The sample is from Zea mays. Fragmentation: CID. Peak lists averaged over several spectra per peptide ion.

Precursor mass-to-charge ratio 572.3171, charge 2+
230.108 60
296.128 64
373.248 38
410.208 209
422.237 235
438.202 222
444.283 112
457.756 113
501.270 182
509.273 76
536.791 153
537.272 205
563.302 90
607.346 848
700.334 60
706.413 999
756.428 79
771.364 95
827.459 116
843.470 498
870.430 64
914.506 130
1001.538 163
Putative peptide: AASAHVYAVVR (prob. 0.99)
Molecular formula: C51H82N16O14
Calculated monoisotopic mass: 1142.6196 Da
Explained intensity: 96%
Backbone bonds with an ion: 9 of 10
Residues the ladder does not order: V10-R11
Peaks accounted for: 230.108 (b3+), 296.128 (int. SAH), 373.248 (y3+), 410.208 (a5+), 422.237 (y7++), 438.202 (b5+), 444.283 (y4+), 457.756 (y8++), 501.270 (y9++), 509.273 (a6+), 536.791 (y10++), 537.272 (b6+), 563.302 (precursor-H2O++), 607.346 (y5+), 700.334 (b7+), 706.413 (y6+), 771.364 (b8+), 843.470 (y7+), 870.430 (b9+), 914.506 (y8+), 1001.538 (y9+)